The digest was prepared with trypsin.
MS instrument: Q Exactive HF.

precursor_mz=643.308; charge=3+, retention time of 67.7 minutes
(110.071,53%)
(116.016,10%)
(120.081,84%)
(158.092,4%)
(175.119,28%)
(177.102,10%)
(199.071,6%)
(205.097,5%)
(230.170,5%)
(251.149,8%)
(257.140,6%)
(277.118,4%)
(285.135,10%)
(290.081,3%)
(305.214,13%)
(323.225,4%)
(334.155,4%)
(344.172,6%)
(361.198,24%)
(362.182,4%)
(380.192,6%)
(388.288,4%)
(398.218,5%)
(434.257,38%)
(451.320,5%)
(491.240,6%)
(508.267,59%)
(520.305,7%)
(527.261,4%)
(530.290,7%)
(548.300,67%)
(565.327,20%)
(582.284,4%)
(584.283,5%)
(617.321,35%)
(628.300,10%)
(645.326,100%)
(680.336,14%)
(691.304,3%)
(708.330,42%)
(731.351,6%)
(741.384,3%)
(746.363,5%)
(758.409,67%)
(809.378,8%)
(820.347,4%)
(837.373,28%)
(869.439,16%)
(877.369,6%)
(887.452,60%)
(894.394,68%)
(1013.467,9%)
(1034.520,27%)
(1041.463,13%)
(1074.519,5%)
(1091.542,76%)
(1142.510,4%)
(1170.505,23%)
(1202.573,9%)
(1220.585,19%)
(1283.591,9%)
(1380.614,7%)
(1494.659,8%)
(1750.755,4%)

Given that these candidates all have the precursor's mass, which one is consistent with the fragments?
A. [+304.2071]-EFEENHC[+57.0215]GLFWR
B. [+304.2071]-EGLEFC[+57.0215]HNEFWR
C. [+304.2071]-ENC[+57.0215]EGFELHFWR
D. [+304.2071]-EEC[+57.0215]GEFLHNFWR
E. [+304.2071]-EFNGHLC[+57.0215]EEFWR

Pick C, [+304.2071]-ENC[+57.0215]EGFELHFWR.

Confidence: confident, 99%
Ions assigned:
175.119	y1
361.198	y2
508.267	y3
645.326	y4
758.409	y5
887.452	y6
1034.520	y7
1091.542	y8
1220.585	y9
1380.614	y10
1494.659	y11
434.257	b1
548.300	b2
708.330	b3
837.373	b4
894.394	b5
1041.463	b6
1170.505	b7
1283.591	b8
158.092	y1-NH3
344.172	y2-NH3
491.240	y3-NH3
628.300	y4-NH3
741.384	y5-NH3
869.439	y6-H2O
1074.519	y8-NH3
1202.573	y9-H2O
530.290	b2-H2O
691.304	b3-NH3
820.347	b4-NH3
877.369	b5-NH3
520.305	a2
680.336	a3
809.378	a4
1013.467	a6
1142.510	a7
177.102	GF-CO internal
205.097	GF internal
251.149	LH internal
257.140	HF-CO internal
277.118	FE internal
285.135	HF internal
290.081	C[+57.0215]E internal
334.155	FW internal
362.182	ELH-H2O internal
380.192	ELH internal
398.218	LHF internal
527.261	FELH internal
110.071	imm. H
120.081	imm. F
305.214	whole tag